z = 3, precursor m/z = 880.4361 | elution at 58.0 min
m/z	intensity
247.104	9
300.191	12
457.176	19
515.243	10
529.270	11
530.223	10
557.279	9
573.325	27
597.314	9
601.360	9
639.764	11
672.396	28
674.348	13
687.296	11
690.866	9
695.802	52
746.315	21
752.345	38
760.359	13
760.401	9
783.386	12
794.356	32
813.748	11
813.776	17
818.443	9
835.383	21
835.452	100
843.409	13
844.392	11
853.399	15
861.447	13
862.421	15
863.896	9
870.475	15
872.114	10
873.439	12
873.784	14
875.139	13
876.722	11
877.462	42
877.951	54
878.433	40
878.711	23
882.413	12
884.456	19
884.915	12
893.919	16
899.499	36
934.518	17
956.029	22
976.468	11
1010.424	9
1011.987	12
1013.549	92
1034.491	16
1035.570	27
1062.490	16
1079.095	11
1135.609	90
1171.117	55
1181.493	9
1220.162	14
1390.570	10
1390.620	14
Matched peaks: 557.279 b6-H2O, 573.325 y5, 672.396 y6, 695.802 b13^2, 752.345 b14^2, 783.386 b8-H2O, 818.443 y7-NH3, 835.452 y7, 844.392 b16-H2O^2, 853.399 b16^2, 893.919 b17-H2O^2, 934.518 y8, 1035.570 y9, 1390.570 b13
Hits:
  GVSHPPEPDDMDLITTVYVPISEK	probable
Molecular formula: C117H183N27O40S; Intensity explained: 27%; Backbone bonds with an ion: 7 of 23; Residues whose order the peaks leave open: G1-L13, P20-K24

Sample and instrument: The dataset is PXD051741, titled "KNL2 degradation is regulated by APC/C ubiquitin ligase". The sample was prepared from Arabidopsis thaliana. Experimental condition: extract: IgG bead affinity purification, in-gel tryptic digest. Protease used: trypsin. These spectra were measured on maXis.